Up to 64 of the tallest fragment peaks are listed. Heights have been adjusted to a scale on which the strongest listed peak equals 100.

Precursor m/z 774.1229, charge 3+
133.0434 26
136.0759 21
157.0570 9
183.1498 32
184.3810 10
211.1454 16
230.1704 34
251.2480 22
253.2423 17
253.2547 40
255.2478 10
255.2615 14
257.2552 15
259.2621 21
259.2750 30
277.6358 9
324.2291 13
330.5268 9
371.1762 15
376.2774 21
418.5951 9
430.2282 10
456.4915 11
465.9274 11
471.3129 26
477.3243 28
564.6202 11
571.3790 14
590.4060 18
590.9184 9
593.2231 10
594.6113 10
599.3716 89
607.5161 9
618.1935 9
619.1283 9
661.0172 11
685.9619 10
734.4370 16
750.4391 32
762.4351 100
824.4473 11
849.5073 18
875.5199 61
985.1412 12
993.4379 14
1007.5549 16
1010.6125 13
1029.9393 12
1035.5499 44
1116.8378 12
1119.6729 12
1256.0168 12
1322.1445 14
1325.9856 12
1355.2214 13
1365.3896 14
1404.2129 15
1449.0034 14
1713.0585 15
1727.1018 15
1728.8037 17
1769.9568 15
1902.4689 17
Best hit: [TMT6plex]-GALQYLC[Carbamidomethyl]PILLVC[Carbamidomethyl]LTK[TMT6plex]
Conf.: 99%
Could also be: none
Modifications: a TMT 6/10/11-plex tag on the N-terminus, carbamidomethylation on C7, carbamidomethylation on C13 and a TMT 6/10/11-plex tag on K16
Molecular formula: C101[13C]8H184N22[15N]2O26S2
Theoretical neutral mass: 2319.3464 Da
Error: +0.2 ppm
Bonds covered: 10 of 15
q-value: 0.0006
From protein: Importin N-terminal domain-containing protein (MGAL_10B008018, A0A8B6EVV6)
Residues: 320-335
Annotation:
762.44: b5
599.37: b4
875.52: b6
1035.55: b7
230.17: tag ion
750.44: y4
477.32: y2
133.04: immonium C(cam)
471.31: b3
376.28: y1
136.08: immonium Y
849.51: y5
590.41: y3
734.44: a5
1007.55: a7
371.18: internal LC[Carbamidomethyl]P
571.38: a4
324.23: internal PIL

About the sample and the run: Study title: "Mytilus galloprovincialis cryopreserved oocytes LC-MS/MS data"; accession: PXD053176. Sampled organism(s): Mytilus galloprovincialis. The sample: material: oocytes; multiplexed conditions: seawater control, DMSO 1.5 M, ethylene glycol 1.5 M, each cryoprotectant with flash freezing or monitored slow freezing; fraction: 8. The protease here was trypsin. The measurements were made on LTQ Orbitrap Elite.